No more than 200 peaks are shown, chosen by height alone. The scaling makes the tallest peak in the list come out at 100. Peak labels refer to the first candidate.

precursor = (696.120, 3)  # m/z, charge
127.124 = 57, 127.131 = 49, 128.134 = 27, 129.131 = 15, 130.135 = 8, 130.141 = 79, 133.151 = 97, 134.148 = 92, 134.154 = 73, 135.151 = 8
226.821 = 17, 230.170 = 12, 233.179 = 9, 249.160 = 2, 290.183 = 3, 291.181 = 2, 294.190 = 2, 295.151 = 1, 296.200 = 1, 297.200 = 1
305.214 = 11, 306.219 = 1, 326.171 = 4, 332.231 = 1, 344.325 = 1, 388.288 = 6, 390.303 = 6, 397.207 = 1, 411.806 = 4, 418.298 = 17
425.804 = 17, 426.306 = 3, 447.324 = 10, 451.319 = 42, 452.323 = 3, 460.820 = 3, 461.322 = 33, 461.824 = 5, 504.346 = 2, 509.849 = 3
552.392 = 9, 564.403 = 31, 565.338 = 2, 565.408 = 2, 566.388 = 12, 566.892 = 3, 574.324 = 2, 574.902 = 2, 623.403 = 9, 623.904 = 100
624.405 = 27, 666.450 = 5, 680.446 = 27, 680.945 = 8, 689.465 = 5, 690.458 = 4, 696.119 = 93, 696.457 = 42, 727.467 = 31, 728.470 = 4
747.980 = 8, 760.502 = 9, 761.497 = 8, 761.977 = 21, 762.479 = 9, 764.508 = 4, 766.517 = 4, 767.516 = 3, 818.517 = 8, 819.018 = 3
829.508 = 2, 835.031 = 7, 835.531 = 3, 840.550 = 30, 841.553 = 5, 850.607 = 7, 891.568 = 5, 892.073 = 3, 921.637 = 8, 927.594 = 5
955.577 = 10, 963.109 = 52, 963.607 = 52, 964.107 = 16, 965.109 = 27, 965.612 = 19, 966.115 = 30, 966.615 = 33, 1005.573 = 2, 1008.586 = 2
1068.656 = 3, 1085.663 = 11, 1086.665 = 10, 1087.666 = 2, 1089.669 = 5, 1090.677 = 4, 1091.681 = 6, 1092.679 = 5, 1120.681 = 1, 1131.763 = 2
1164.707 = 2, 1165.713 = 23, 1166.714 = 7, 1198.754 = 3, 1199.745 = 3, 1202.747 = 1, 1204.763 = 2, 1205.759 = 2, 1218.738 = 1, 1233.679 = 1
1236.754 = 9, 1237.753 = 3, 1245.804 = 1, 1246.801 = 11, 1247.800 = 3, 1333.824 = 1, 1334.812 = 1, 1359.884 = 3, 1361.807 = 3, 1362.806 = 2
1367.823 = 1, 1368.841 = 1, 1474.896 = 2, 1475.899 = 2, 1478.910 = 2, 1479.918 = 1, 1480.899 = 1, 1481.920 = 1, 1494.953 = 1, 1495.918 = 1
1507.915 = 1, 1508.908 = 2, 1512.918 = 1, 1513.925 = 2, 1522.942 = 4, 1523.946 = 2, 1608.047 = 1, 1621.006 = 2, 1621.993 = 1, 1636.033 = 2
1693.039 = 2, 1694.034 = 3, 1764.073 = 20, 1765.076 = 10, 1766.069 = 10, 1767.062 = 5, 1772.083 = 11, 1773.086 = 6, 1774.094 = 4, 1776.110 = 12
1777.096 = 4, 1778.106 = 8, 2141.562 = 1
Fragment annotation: 451.319 -> y1 +K[TMTpro], 564.403 -> y2 +L, 727.467 -> y3 +Y, 840.550 -> y4 +I, 955.577 -> y5 +D, 1068.656 -> y6 +L, 1165.713 -> y7 +P, 1236.754 -> y8 +A, 835.031 -> y9^2 +K[TMTpro], 418.298 -> b1 +[TMTpro]-L, 850.607 -> b2 +K[TMTpro], 425.804 -> b2^2, 921.637 -> b3 +A, 461.322 -> b3^2, 509.849 -> b4^2 +P, 1131.763 -> b5 +L, 566.388 -> b5^2, 1246.801 -> b6 +D, 623.904 -> b6^2, 1359.884 -> b7 +I, 680.446 -> b7^2, 1522.942 -> b8 +Y, 761.977 -> b8^2, 1636.033 -> b9 +L, 818.517 -> b9^2, 1218.738 -> y8-18, 390.303 -> a1, 1494.953 -> a8, 696.119 -> p^3, 326.171 -> int PLD, 397.207 -> int APLD, 504.346 -> int K[TMTpro]A, 305.214 -> cleaved tag, 127.124 -> reporter ion, 127.131 -> reporter ion, 128.134 -> reporter ion, 129.131 -> reporter ion, 130.135 -> reporter ion, 130.141 -> reporter ion, 133.151 -> reporter ion, 134.148 -> reporter ion, 134.154 -> reporter ion, 135.151 -> reporter ion, 306.219 -> cleaved tag isotope, 426.306 -> b2^2 isotope, 452.323 -> y1 isotope, 461.824 -> b3^2 isotope, 565.408 -> y2 isotope, 566.892 -> b5^2 isotope, 624.405 -> b6^2 isotope, 680.945 -> b7^2 isotope, 696.457 -> p^3 isotope, 728.470 -> y3 isotope, 762.479 -> b8^2 isotope, 819.018 -> b9^2 isotope, 835.531 -> y9^2 isotope, 841.553 -> y4 isotope, 1166.714 -> y7 isotope, 1237.753 -> y8 isotope, 1247.800 -> b6 isotope, 1523.946 -> b8 isotope
Rank 1: [TMTpro]-LK[TMTpro]APLDIYLK[TMTpro] [99%]
Modifications: a TMTpro tag on the N-terminus, a TMTpro tag on K2 and a TMTpro tag on K10; Theoretical neutral mass: 2085.3383 Da; Measured neutral mass: 2085.338 Da

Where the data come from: Proteins were digested with trypsin. Analysis was carried out on Orbitrap Fusion Lumos.